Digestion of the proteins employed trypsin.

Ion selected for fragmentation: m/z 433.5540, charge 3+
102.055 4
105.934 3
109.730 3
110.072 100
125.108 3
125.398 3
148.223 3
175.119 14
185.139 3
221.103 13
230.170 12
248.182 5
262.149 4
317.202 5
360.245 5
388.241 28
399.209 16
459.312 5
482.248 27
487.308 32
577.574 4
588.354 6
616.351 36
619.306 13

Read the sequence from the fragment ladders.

The precursor's neutral mass is 1297.640 Da, given m/z 433.5540 and charge 3+.

y-ion series, C-terminus onward, starting at 19.018 (water plus a proton):
y1 175.119: +156.101 = R
y2 262.149: +87.030 = S
y3 399.209: +137.060 = H
End of the y ladder to MH+: 899.44 = an unread stretch

The b series is read from the N-terminus and starts from a proton (1.007):
b1 317.202: +316.195 = S with the terminal +229.16
b2 388.241: +71.039 = A
b3 487.308: +99.067 = V
b4 616.351: +129.043 = E

b 616.351 plus y 399.209 differs from the neutral mass plus two protons by 284.09 = a mass that would fit H + M(+15.99)

Putting the steps together: (tmt)-SAVE[284.09]HSR. This is not a full sequence.

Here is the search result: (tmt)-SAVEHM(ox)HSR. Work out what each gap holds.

284.09: HM(ox), 284.094 by calculation
Total: 1297.640 Da calculated, 1297.640 Da from the precursor.

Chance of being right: 99%
Fragment matches: 102.055: imm(E), 110.072: imm(H), 175.119: y1, 230.170: intact tag, 262.149: y2, 317.202: b1, 360.245: a2, 388.241: b2, 399.209: y3, 459.312: a3, 482.248: y4-CH4SO, 487.308: b3, 588.354: a4, 616.351: b4, 619.306: y5-CH4SO